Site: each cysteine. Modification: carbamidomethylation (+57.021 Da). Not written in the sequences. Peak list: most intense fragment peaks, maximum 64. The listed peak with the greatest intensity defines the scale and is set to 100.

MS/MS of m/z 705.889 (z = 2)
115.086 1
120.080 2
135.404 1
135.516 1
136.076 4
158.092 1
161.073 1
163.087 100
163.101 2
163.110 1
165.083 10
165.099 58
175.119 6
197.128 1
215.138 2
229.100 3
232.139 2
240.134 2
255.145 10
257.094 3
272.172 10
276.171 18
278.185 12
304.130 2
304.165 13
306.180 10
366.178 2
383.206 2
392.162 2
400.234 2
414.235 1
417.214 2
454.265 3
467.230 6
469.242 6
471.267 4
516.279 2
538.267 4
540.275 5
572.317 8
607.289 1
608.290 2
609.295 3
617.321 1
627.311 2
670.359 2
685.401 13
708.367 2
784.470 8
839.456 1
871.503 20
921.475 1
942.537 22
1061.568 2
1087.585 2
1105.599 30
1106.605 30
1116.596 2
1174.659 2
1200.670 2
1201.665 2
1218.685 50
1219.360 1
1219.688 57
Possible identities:
1. [Dimethyl:2H(4)]-CLYASVLTAQPR (confidence 90%)
Molecular formula: C62H99[2H]4N17O18S
Calculated monoisotopic mass: 1409.7639 Da
Cleavages seen: 11 of 11
Protein: Elongation factor 2 (Eef2, P58252)
Protein positions: 728-739
Species: Mus musculus
Observed mass: 1409.763 Da
Residues whose order the peaks leave open: none
Interpreted peaks:
115.086 1 unknown
120.080 2 unknown
135.404 1 unknown
135.516 1 unknown
136.076 4 imm Y
158.092 1 y1-NH3
161.073 1 unknown
163.087 100 unknown
163.101 2 unknown
163.110 1 unknown
165.083 10 unknown
165.099 58 a1
175.119 6 y1
197.128 1 int LT-H2O
215.138 2 int LT
229.100 3 unknown
232.139 2 unknown
240.134 2 unknown
255.145 10 y2-NH3
257.094 3 unknown
272.172 10 y2
276.171 18 unknown
278.185 12 a2
304.130 2 unknown
304.165 13 unknown
306.180 10 b2
366.178 2 unknown
383.206 2 y3-NH3
392.162 2 unknown
400.234 2 y3
414.235 1 int LTAQ
417.214 2 unknown
454.265 3 unknown
467.230 6 unknown
469.242 6 b3
471.267 4 y4
516.279 2 unknown
538.267 4 unknown
540.275 5 b4
572.317 8 y5
607.289 1 unknown
608.290 2 unknown
609.295 3 b5-H2O
617.321 1 unknown
627.311 2 b5
670.359 2 unknown
685.401 13 y6
708.367 2 b6-H2O
784.470 8 y7
839.456 1 b7
871.503 20 y8
921.475 1 unknown
942.537 22 y9
1061.568 2 unknown
1087.585 2 y10-H2O
1105.599 30 y10
1106.605 30 y10 13C
1116.596 2 unknown
1174.659 2 unknown
1200.670 2 y11-H2O
1201.665 2 y11-NH3
1218.685 50 y11
1219.360 1 unknown
1219.688 57 y11 13C

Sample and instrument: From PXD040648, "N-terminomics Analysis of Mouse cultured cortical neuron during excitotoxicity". The material is from Mus musculus. Recorded for this sample: strain: C57BL/6; material: primary cortical neurons (embryonic, 7 days in vitro); medium: neurobasal medium with B27; extract: N-terminal peptide enrichment (TAILS); fraction: fraction 2. Cleaved with trypsin. Run on LTQ Orbitrap, fragmented with HCD.